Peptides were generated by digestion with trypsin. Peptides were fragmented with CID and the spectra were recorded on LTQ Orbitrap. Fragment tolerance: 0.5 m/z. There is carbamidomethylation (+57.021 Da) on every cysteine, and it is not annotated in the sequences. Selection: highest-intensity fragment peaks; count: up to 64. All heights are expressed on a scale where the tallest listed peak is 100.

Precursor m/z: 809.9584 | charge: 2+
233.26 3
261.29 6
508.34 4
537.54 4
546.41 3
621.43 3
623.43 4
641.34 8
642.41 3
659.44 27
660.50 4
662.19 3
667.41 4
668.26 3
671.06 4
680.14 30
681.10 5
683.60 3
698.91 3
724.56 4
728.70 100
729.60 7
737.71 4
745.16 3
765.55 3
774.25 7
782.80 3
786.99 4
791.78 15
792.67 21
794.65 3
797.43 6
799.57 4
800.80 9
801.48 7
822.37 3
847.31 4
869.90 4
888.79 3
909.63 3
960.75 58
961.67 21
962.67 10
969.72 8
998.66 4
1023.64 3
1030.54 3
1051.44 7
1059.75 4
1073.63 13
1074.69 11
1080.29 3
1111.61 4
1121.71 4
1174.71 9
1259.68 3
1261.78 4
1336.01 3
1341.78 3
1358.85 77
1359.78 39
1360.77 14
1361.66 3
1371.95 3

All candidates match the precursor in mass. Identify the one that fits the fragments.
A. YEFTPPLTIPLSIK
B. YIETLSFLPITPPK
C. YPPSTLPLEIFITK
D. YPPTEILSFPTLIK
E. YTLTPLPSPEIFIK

C fits best. The b and y ions that match come to 2 for A, 2 for B, 17 for C, 6 for D and 3 for E.

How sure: 99%
Explained peaks:
| m/z | ion |
|---|---|
| 233.26 | a2 |
| 261.29 | b2 |
| 508.34 | y4 |
| 537.54 | y9^2 |
| 546.41 | b5 |
| 621.43 | y5 |
| 641.34 | b6-18 |
| 642.41 | b6-18 iso1 |
| 659.44 | b6 |
| 660.50 | b6 iso1 |
| 680.14 | y12^2 |
| 728.70 | y13^2 |
| 800.80 | precursor-18^2 |
| 960.75 | y8 |
| 961.67 | y8 iso1 |
| 998.66 | b9 |
| 1073.63 | y9 |
| 1074.69 | y9 iso1 |
| 1111.61 | b10 |
| 1174.71 | y10 |
| 1261.78 | y11 |
| 1341.78 | y12-17 |
| 1358.85 | y12 |
| 1359.78 | y12 iso1 |
| 1371.95 | b12 |